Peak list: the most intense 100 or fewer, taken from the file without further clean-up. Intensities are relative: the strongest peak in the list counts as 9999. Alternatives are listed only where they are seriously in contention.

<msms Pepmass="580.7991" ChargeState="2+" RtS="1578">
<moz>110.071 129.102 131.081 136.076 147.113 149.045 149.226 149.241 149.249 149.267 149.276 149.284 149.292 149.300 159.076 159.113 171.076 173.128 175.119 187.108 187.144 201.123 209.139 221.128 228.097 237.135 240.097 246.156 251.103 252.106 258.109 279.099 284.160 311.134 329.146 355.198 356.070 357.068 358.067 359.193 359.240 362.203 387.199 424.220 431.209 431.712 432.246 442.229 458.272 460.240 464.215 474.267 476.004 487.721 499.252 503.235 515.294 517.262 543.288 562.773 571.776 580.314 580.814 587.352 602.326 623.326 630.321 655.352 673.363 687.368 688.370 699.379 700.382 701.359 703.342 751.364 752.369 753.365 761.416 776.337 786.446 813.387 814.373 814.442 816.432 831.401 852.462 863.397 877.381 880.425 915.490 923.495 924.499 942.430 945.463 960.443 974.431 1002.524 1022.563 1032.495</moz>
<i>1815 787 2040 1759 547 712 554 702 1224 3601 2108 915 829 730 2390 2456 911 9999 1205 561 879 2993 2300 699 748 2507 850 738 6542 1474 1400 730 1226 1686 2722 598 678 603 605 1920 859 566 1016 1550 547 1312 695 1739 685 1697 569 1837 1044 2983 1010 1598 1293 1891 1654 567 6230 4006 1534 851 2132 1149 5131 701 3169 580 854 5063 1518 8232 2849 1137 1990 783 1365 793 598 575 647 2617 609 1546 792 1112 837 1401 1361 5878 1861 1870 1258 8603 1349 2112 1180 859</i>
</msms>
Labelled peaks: y1 +R (175.119); y6 (701.359); y7 +L (814.442); y8 +T (915.490); y9 +S (1002.524); b2 +SA (159.076); b5 +STL (460.240); b3-H2O (228.097); b4-H2O (329.146); b5-H2O (442.229); a2 (131.081); a5 (432.246)
Leading candidate: SASTLDVQPSR
Certainty: 85%
Close rivals: something else (15%)
Modifications: none; Molecular formula: C47H81N15O19; Theoretical neutral mass: 1159.5833 Da; Explained intensity: 15%; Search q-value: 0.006; Protein match: DDB1- and CUL4-associated factor 5 (Dcaf5, Q80T85); Residues: 636-646; Taxon: Mus musculus; Measured neutral mass: 1159.584 Da; Residues the ladder does not order: S1-A2, D6-S10

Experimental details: Species of origin: Mus musculus. Nuclear lysate anti-RUNX1 immunoprecipitation; chloroform/methanol cleanup, DTT/iodoacetamide, trypsin digestion, C18 cleanup; nano-LC C18 50 cm, 155 min gradient. Conditions of this sample: strain: CM+ leukemia cells (Cbfb+/56M, Mx1-Cre+), mixed C57BL/6;129S background; material: leukemia cells, nuclear lysate; health: acute myeloid leukemia; treatment: entinostat; time: 24 h; extract: anti-RUNX1 immunoprecipitation. Proteins were subjected to digestion with trypsin. Precursors were fragmented using HCD; instrument: Orbitrap Fusion Lumos.